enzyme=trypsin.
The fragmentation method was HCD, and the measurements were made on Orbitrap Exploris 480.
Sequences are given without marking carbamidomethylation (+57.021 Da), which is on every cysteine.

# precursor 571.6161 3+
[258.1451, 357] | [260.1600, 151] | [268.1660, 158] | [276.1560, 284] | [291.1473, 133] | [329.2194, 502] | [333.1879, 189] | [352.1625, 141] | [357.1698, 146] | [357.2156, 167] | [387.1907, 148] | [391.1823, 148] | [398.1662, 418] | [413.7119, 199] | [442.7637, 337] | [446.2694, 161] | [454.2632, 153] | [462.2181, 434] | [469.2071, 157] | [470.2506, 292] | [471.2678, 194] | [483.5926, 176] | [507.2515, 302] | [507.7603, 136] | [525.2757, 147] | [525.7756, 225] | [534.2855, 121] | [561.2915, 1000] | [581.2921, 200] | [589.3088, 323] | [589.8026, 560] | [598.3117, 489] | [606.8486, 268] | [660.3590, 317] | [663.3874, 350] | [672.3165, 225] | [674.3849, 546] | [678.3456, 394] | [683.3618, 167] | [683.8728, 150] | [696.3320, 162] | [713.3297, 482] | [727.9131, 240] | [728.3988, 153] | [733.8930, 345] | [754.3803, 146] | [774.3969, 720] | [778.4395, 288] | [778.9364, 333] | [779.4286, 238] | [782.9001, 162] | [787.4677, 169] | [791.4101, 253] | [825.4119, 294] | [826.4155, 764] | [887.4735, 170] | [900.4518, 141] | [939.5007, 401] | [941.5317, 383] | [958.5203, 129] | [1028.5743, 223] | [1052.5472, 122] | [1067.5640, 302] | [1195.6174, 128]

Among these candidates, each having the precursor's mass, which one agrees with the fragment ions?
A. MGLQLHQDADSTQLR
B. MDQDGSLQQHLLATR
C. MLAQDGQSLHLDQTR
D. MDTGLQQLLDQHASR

Candidate D: MDTGLQQLLDQHASR. Count of matched b and y ions: 3 for A, 2 for B, 1 for C and 14 for D.

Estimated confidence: very strong
Fragment ions: {"y5-NH3(2+)": 291.1473, "y3": 333.1879, "y6(2+)": 357.1698, "internal DTGL": 387.1907, "y7(2+)": 413.7119, "y4": 470.2506, "y9-H2O(2+)": 525.2757, "y9-NH3(2+)": 525.7756, "y9(2+)": 534.2855, "y10-H2O(2+)": 589.3088, "y10-NH3(2+)": 589.8026, "y5": 598.3117, "y12(2+)": 683.3618, "y6": 713.3297, "y13(2+)": 733.8930, "y14-NH3(2+)": 782.9001, "y14(2+)": 791.4101, "y7": 826.4155, "y8": 939.5007, "y9": 1067.5640, "y10": 1195.6174}